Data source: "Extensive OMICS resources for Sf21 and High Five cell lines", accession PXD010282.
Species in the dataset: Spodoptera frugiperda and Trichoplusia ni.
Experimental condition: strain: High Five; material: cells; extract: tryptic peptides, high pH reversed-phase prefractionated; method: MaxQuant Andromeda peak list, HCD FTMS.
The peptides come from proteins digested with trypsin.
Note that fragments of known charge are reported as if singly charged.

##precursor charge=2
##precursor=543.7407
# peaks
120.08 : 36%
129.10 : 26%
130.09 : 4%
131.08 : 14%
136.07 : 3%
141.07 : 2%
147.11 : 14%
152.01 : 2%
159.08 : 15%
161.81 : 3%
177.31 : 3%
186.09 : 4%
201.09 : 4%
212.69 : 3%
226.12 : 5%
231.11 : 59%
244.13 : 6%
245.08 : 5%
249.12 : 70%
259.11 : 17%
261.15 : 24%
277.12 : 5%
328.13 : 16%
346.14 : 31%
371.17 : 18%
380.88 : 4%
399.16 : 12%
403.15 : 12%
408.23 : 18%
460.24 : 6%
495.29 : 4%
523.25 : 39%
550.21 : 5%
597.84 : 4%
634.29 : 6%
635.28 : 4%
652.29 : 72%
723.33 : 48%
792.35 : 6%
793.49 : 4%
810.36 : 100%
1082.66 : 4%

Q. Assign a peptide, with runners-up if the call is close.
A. EFSAEDFNK (secure, 99%)

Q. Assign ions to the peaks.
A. 810.36 [y7], 652.29 [y5], 249.12 [a2], 723.33 [y6], 523.25 [y4], 120.08 [F immonium], 346.14 [b3-H2O], 129.10 [y1-H2O], 261.15 [y2], 408.23 [y3], 259.11 [b2-H2O], 159.08 [internal SA], 131.08 [internal SA-CO], 147.11 [y1], 403.15 [internal SAED], 634.29 [y5-H2O], 792.35 [y7-H2O], 244.13 [y2-NH3], 277.12 [b2], 245.08 [internal ED], 130.09 [y1-NH3], 201.09 [internal AE], 141.07 [internal SA-H2O]

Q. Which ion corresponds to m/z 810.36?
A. Assignment for m/z 810.36: y7, i.e. the last 7 residues (SAEDFNK), charge 1+.